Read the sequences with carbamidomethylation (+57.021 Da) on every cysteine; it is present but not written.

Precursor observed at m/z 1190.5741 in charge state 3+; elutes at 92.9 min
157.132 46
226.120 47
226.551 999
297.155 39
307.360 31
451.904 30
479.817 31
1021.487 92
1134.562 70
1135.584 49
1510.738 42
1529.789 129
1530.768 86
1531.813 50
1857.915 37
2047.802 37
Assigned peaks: {"y9": 1021.49, "y10": 1134.56, "y14": 1529.79, "b14": 1510.74, "a2": 157.13, "int PQA": 297.16}
Putative IDs:
#1 AISDLGFEHPSEVQQECIPQAVLGMDVLCQAK (about even, 60%)
Neutral mass: 3568.700 Da

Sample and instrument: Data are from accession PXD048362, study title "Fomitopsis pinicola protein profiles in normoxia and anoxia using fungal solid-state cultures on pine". In terms of species, the sample is from Fomitopsis pinicola. Digest: trypsin. Acquisition instrument: Orbitrap Exploris 480.